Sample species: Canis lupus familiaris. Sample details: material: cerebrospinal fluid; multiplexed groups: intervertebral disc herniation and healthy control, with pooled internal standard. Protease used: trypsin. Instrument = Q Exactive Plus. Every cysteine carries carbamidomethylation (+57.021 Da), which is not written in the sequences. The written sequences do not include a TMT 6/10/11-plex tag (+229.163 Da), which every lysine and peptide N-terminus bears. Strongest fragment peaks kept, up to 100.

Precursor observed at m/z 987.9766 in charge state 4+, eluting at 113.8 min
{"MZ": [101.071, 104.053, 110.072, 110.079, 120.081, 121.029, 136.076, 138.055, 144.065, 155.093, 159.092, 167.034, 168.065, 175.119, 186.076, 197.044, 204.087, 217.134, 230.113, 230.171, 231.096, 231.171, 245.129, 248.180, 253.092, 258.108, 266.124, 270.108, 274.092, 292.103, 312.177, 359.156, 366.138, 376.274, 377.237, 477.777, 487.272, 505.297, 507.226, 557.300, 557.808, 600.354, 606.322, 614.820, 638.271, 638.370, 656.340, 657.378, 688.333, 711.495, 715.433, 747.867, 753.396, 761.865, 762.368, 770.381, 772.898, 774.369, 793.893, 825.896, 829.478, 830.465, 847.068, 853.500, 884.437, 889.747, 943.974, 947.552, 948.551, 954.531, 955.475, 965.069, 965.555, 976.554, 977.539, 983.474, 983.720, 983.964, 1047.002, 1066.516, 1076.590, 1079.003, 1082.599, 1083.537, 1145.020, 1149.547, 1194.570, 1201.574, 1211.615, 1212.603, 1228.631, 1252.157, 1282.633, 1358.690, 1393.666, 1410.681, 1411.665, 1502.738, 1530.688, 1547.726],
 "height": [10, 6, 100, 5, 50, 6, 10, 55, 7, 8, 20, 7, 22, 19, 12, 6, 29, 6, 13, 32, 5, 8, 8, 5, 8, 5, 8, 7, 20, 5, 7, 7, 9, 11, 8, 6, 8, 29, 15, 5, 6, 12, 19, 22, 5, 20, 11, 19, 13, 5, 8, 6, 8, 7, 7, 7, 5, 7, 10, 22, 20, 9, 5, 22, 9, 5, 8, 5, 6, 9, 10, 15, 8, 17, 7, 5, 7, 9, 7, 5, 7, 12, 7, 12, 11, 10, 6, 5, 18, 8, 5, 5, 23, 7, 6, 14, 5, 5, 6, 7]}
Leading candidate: FQPLNFHDM[+15.9949]FQPFFDMIHQAQQAMDVNLHR as its M+1 isotope (confident, 99%)
Modifications: oxidation on M9; Theoretical neutral mass: 3946.8697 Da; Bond coverage: 21 of 29; Neutral mass: 3947.877 Da (M+1 peak)
Peak labels:
101.071  immonium Q
104.053  immonium M
110.072  immonium H
120.081  immonium F
175.119  y(1)
217.134  internal-PF-28
230.171  cleaved tag
245.129  internal-PF
253.092  internal-HD
266.124  internal-HQ
312.177  y(2)
377.237  b(1)
505.297  b(2)
507.226  internal-PFFD
557.300  b(7)^2
614.820  b(8)^2
638.370  y(5)
688.333  b(9)^2
715.433  b(4)
753.396  y(6)
761.865  b(10)^2
762.368  b(10)^2 13C
774.369  y(13)^2
825.896  b(11)^2
829.478  b(5)
884.437  y(7)
948.551  a(6)
955.475  y(8)
976.554  b(6)
983.474  parent-17^4
983.720  parent-17^4 13C
983.964  parent-17^4 13C2
1066.516  y(9)-17
1079.003  b(15)^2
1083.537  y(9)
1149.547  y(19)^2
1194.570  y(10)-17
1228.631  b(8)
1282.633  y(11)
1393.666  y(12)-17
1410.681  y(12)
1547.726  y(13)